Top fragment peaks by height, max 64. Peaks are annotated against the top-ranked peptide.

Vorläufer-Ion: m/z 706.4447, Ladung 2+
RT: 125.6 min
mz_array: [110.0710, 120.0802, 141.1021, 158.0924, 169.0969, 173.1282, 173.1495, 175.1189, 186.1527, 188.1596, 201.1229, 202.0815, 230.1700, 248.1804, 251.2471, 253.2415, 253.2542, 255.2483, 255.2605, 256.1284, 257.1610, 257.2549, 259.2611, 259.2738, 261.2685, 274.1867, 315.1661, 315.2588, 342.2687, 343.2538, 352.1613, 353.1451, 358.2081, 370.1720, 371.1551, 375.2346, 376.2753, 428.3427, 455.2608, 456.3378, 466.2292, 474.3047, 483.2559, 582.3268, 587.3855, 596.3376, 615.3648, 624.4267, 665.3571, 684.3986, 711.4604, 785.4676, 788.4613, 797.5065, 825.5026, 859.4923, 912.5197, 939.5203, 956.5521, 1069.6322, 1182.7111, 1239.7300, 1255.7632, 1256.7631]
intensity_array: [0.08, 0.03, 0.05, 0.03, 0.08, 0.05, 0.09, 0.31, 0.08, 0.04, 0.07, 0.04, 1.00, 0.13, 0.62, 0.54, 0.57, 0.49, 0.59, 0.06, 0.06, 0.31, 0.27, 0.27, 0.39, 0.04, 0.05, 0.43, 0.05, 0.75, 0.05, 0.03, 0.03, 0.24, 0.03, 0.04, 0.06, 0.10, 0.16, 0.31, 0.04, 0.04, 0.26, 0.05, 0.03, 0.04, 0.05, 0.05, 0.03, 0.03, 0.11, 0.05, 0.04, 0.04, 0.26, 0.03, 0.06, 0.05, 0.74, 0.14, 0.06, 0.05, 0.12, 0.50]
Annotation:
175.12: y1
274.19: y2
375.23: y3
474.30: y4
587.39: y5
788.46: y7
859.49: y8
956.55: y9
1069.63: y10
343.25: b1
456.34: b2
624.43: b4
711.46: b5
825.50: b6
158.09: y1-NH3
257.16: y2-NH3
358.21: y3-NH3
684.40: y6-NH3
939.52: y9-NH3
315.26: a1
428.34: a2
797.51: a6
256.13: internal PAS
315.17: internal SNI
370.17: internal PASN
483.26: internal PASNI
582.33: internal PASNIV
230.17: intact tag
Putative IDs:
#1 [TMT6plex]-LIPASNIVTVR [secure]
Modifications: a TMT 6/10/11-plex tag on the N-terminus
Chemical formula: C61[13C]4H115N16[15N]O17
Monoisotopic mass: 1410.8761 Da
Matched intensity: 46%
Backbone bonds with an ion: 10 of 10
Order taken from the database: none

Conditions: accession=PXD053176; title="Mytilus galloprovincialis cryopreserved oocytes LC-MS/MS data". The origin of the sample is Mytilus galloprovincialis. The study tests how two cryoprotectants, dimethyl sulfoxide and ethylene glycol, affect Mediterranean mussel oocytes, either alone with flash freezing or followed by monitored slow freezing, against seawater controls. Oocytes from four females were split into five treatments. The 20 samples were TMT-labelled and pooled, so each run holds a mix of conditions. Sample conditions: material: oocytes; multiplexed conditions: seawater control, DMSO 1.5 M, ethylene glycol 1.5 M, each cryoprotectant with flash freezing or monitored slow freezing; fraction: 8. Digestion was done with trypsin. The instrument in this experiment was LTQ Orbitrap Elite.